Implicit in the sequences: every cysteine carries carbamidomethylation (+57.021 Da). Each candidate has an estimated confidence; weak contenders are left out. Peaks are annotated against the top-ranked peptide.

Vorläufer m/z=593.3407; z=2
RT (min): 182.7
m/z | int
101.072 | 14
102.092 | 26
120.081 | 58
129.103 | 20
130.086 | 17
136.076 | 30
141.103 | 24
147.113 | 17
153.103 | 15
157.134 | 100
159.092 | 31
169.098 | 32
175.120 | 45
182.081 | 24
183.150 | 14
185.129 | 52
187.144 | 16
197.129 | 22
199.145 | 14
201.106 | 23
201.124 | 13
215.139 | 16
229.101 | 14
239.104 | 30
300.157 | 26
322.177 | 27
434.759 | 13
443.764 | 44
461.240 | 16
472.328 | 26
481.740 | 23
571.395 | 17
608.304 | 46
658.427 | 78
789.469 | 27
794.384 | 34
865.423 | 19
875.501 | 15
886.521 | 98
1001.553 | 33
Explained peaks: 157.134 (a2), 175.120 (y1), 185.129 (b2), 201.106 (internal-PM-28), 229.101 (internal-PM), 300.157 (b3), 434.759 (y8-18^2), 443.764 (y8^2), 472.328 (y4), 571.395 (y5), 658.427 (y6), 789.469 (y7), 886.521 (y8), 1001.553 (y9)
Best hit: ALDPMSVLLAR
P(correct): 0.99
PTMs: none; Molecular formula: C52H92N14O15S; Intensity explained: 49%; Bond coverage: 7 of 10; Taxon: Homo sapiens; Observed mass: 1184.667 Da; Residues whose order the peaks leave open: A1-L2, L8-A10

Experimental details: The sample was obtained from Homo sapiens. Sample details: method: Q Exactive, LC-MS/MS. Ion dissociation was performed by HCD.